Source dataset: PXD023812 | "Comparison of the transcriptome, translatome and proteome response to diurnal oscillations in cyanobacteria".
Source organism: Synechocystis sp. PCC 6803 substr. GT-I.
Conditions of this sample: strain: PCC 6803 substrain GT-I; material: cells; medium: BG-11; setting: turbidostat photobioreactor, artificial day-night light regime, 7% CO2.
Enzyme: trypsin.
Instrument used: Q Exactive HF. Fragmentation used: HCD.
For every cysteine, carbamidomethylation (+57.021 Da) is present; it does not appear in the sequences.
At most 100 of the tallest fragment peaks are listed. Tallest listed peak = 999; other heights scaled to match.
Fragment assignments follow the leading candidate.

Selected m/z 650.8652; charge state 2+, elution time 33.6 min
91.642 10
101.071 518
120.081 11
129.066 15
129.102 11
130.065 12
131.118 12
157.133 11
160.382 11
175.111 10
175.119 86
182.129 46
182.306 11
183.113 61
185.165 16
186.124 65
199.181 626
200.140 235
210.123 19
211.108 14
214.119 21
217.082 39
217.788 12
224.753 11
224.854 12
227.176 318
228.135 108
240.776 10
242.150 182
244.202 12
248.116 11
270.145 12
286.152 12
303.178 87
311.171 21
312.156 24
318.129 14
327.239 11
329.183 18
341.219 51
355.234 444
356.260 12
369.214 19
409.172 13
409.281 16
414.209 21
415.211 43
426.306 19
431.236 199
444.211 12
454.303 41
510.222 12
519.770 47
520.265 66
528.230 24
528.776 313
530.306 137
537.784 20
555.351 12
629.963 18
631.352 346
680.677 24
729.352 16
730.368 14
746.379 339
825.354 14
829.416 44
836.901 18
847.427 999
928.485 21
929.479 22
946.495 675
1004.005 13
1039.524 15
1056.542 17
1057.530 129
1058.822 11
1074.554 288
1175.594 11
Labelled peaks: 101.07 [imm(Q)], 175.12 [y1], 199.18 [a2], 200.14 [int(QV-CO)], 217.08 [int(TD)], 227.18 [b2], 228.14 [int(QV)], 242.15 [int(LQ)], 286.15 [y2-NH3], 303.18 [y2], 311.17 [int(QVT-H2O)], 318.13 [int(TDT)], 327.24 [a3], 329.18 [int(QVT)], 341.22 [int(LQV)], 355.23 [b3], 414.21 [y3-NH3], 415.21 [y7-H2O^2], 426.31 [a4], 431.24 [y3], 444.21 [int(QVTD)], 454.30 [b4], 528.78 [y9-H2O^2], 530.31 [y4], 537.78 [y9^2], 555.35 [b5], 631.35 [y5], 729.35 [y6-NH3], 746.38 [y6], 829.42 [y7-H2O], 847.43 [y7], 928.49 [y8-H2O], 946.50 [y8], 1056.54 [y9-H2O], 1057.53 [y9-NH3], 1074.55 [y9]
Peptide: LLQVTDTVQQR
Chance of being right: 99%
Explained intensity: 89%
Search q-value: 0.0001
Protein: Elongation factor 4 (lepA, P74751)
Residues: 29-39
Order taken from the database: none